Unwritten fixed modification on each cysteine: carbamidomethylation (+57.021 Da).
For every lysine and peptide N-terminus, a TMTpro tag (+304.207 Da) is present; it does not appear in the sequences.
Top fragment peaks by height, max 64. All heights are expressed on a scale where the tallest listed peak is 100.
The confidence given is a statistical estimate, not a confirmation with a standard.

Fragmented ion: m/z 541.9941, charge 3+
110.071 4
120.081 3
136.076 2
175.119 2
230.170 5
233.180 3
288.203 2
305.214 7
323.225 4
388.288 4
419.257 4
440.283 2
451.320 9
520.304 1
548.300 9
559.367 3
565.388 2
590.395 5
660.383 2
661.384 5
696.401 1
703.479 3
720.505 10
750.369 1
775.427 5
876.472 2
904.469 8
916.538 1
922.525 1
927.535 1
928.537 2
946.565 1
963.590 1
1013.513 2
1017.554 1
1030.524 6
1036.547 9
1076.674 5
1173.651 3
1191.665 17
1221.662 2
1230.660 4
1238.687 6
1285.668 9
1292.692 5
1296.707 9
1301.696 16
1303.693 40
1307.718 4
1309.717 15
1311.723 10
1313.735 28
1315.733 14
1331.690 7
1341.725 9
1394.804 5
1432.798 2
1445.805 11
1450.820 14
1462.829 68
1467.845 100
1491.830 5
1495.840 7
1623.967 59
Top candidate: NELNELRK
Match confidence: probable, 90%
Chemical formula: C58[13C]14H124N16[15N]4O21; Theoretical neutral mass: 1622.9601 Da; Explained intensity: 23%; Backbone bonds with an ion: 7 of 7; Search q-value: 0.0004; Source protein: Unconventional myosin-Va (Myo5a, Q9QYF3); Taxon: Rattus norvegicus; Observed mass: 1622.960 Da; Order taken from the database: none
What each peak is: 305.21 tag ion | 419.26 b1+ | 451.32 y1+ | 520.30 a2+ | 548.30 b2+ | 590.40 y2-NH3+ | 661.38 b3+ | 703.48 y3-NH3+ | 720.51 y3+ | 775.43 b4+ | 876.47 a5+ | 904.47 b5+ | 946.57 y5-NH3+ | 963.59 y5+ | 1017.55 b6+ | 1076.67 y6+ | 1173.65 b7+ | 1623.97 precursor+

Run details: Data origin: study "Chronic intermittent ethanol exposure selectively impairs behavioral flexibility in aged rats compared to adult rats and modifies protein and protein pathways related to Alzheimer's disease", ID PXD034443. Sample source (organism): Rattus norvegicus. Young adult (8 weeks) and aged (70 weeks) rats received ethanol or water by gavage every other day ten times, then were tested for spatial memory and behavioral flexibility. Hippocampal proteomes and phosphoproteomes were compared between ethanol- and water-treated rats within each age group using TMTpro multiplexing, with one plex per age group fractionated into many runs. Sample details: material: hippocampus; time: young adult (8 weeks old at start); tmt mix: ethanol gavage and water gavage rats; fraction: 1. The peptides come from proteins digested with trypsin. Analysis was carried out on Q Exactive HF.